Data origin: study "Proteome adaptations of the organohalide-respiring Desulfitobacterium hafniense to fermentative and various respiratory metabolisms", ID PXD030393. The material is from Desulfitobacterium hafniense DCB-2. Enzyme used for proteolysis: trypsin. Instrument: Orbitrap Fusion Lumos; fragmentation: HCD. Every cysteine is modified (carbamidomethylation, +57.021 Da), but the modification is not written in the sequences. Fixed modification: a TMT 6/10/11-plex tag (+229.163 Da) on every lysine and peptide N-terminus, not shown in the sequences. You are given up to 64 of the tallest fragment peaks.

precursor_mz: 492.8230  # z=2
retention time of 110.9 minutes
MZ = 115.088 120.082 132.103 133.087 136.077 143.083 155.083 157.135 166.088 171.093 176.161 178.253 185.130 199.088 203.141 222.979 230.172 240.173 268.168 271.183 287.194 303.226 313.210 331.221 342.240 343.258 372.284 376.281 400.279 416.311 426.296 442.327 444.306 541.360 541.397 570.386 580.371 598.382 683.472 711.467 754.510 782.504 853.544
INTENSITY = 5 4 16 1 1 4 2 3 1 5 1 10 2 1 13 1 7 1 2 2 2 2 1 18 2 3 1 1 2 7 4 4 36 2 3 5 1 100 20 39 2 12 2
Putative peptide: TLPGIAAL
Match probability: 99%
PTMs: only the fixed ones
Formula: C43[13C]4H82N9[15N]O12
Monoisotopic mass: 983.6218 Da
Error: +9.8 ppm
Intensity explained: 85%
Backbone bonds with an ion: 7 of 7
Species: Desulfitobacterium hafniense
Cleavage: one end was not made by the enzyme
Order not shown by the fragments: none
Explained peaks: int(AA-CO) = 115.09; y1 = 132.10; int(AA) = 143.08; int(PG) = 155.08; y2-H2O = 185.13; y2 = 203.14; cleaved tag = 230.17; int(LPG) = 268.17; a1 = 303.23; b1 = 331.22; a2 = 416.31; b2-H2O = 426.30; b2 = 444.31; b3 = 541.36; a4 = 570.39; b4-H2O = 580.37; b4 = 598.38; a5 = 683.47; b5 = 711.47; a6 = 754.51; b6 = 782.50; b7 = 853.54